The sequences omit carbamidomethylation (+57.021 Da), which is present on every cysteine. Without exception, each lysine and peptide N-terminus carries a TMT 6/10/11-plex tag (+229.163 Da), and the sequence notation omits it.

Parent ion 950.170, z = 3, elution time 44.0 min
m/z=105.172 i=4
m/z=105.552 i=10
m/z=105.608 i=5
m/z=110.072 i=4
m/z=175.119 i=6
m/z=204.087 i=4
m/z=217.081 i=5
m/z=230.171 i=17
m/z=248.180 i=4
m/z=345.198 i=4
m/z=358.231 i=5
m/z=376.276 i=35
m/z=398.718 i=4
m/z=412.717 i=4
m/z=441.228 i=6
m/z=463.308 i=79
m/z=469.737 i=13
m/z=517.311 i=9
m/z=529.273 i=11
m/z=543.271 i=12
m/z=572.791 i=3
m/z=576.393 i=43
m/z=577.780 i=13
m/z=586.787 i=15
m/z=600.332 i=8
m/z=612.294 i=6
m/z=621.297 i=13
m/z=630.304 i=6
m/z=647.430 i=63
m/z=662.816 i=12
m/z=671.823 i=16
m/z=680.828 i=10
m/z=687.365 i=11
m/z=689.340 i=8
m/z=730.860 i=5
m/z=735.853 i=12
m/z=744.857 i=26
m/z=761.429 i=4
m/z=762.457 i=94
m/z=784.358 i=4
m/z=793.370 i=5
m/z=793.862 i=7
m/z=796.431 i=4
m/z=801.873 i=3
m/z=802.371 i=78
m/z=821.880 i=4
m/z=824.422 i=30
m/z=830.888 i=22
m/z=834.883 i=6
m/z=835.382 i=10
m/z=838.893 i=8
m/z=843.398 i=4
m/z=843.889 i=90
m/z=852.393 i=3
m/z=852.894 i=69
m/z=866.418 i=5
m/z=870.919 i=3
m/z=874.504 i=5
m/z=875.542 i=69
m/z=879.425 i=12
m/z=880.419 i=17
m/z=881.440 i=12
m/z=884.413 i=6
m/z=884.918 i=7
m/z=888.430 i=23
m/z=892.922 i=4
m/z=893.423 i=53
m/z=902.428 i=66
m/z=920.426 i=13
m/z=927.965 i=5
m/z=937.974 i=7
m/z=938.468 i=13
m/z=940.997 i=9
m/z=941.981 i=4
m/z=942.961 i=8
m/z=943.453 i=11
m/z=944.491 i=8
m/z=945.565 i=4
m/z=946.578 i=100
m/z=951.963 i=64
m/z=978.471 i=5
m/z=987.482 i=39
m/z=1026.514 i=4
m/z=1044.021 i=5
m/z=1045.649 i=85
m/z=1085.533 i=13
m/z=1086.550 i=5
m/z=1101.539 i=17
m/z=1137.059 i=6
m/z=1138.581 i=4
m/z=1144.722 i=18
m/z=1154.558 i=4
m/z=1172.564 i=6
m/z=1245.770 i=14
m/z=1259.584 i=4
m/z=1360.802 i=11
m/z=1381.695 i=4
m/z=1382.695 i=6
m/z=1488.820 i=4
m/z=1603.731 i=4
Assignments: 376.276 [y1], 463.308 [y2], 576.393 [y3], 647.430 [y4], 762.457 [y5], 875.542 [y6], 946.578 [y7], 1045.649 [y8], 1144.722 [y9], 1245.770 [y10], 1360.802 [y11], 358.231 [b1], 600.332 [b3], 687.365 [b4], 824.422 [b5], 412.717 [b5++], 881.440 [b6], 441.228 [b6++], 938.468 [b7], 469.737 [b7++], 1085.533 [b8], 543.271 [b8++], 1172.564 [b9], 586.787 [b9++], 630.304 [b10++], 680.828 [b11++], 744.857 [b12++], 1603.731 [b13], 802.371 [b13++], 852.894 [b14++], 902.428 [b15++], 951.963 [b16++], 987.482 [b17++], 1044.021 [b18++], 1101.539 [b19++], 1137.059 [b20++], 1154.558 [b9-H2O], 577.780 [b9-H2O++], 621.297 [b10-H2O++], 671.823 [b11-H2O++], 735.853 [b12-H2O++], 793.370 [b13-H2O++], 793.862 [b13-NH3++], 843.889 [b14-H2O++], 893.423 [b15-H2O++], 942.961 [b16-H2O++], 943.453 [b16-NH3++], 978.471 [b17-H2O++], 796.431 [a5], 944.491 [parent-NH3+++], 217.081 [internal DT], 110.072 [Imm-H], 230.171 [cleaved tag]
Likeliest peptide: QQNSHGGFSSTQDTVVALDALSK
Probability correct: 0.99
Modified residues: only the fixed ones
Calculated monoisotopic mass: 2847.4768 Da
Bonds covered: 21 of 22
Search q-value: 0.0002
Observed mass: 2847.488 Da

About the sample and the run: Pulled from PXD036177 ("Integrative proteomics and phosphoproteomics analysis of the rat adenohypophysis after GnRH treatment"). Biological source: Rattus norvegicus. Conditions of this sample: material: adenohypophysis; multiplexed conditions: negative control and GnRH (gonadorelin) treated. Cleavage enzyme: trypsin. Instrument: Q Exactive HF; fragmentation: HCD.